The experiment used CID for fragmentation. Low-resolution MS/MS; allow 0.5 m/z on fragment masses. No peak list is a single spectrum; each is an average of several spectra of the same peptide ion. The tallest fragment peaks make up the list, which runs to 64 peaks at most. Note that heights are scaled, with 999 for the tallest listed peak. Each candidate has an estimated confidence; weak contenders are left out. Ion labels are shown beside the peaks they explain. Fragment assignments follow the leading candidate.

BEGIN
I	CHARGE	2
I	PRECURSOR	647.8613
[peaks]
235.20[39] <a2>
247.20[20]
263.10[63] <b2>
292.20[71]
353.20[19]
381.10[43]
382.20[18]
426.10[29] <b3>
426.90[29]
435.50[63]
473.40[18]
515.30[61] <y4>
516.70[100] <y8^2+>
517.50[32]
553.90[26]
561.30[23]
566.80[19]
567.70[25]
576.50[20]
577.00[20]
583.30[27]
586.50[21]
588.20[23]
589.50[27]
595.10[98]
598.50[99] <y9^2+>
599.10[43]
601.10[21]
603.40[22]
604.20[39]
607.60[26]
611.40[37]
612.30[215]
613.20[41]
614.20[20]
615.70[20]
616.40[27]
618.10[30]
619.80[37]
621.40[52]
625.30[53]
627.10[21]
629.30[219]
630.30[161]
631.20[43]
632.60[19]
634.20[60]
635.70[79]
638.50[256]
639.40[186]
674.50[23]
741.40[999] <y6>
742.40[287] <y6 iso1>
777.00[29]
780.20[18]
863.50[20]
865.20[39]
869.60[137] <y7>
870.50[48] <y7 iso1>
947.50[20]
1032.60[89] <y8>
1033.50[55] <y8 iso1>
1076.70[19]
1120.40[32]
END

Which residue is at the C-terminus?
Arginine, i.e. R.

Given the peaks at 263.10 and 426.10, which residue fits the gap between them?
The spacing of 163.00 matches tyrosine (Y), whose residue mass is 163.06.

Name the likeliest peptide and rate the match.
VYYKPEQVIR, probability 99%

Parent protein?
Eukaryotic translation initiation factor 3 subunit C (nip1, O14164), residues 517 to 526.

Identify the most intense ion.
The peak at m/z 741.40 is the ion y6, which here means the last 6 residues (PEQVIR), charge 1+.

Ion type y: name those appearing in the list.
y4, y6, y7, y8 and y9.